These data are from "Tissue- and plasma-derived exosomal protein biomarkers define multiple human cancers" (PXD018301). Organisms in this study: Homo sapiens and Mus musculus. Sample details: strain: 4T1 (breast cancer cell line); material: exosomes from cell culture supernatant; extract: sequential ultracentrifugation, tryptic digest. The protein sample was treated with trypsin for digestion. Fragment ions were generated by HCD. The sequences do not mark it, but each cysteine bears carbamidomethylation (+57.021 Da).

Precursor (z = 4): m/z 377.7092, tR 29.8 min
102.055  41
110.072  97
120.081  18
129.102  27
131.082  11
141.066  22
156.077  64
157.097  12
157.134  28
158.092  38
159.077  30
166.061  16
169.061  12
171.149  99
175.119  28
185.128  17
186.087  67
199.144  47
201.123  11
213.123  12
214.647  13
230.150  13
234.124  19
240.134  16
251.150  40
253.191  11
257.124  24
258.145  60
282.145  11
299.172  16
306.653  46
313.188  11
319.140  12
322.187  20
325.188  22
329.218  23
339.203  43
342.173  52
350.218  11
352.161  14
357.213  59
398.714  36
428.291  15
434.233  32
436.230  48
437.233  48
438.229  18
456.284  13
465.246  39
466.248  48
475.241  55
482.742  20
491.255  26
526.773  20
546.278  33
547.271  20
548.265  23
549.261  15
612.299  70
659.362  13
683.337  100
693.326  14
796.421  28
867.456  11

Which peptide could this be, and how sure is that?
VVTGVANALAHRYH
Est. probability: 99%

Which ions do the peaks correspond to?
110.072 imm H, 129.102 internal-GV-CO, 131.082 internal-TG-CO, 141.066 internal-TG-H2O, 156.077 y1, 157.097 internal-GV, 157.134 internal-AL-CO, 158.092 internal-AN-CO, 159.077 internal-TG, 171.149 a2, 185.128 internal-AL, 186.087 internal-AN, 199.144 b2, 201.123 internal-VT, 240.134 internal-VTG-H2O, 257.124 internal-ANA, 258.145 internal-VTG, 299.172 internal-NAL, 306.653 y4++, 319.140 y2, 322.187 internal-LAH, 329.218 a4, 339.203 b4-H2O, 342.173 y5++, 357.213 b4, 398.714 y6++, 434.233 y7++, 437.233 y12+++, 456.284 b5, 475.241 y3, 482.742 y8-NH3++, 491.255 y8++, 526.773 y9++, 612.299 y4, 683.337 y5, 796.421 y6, 867.456 y7

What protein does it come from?
Hemoglobin fetal subunit beta (P02081, Bos taurus), residues 132 to 145.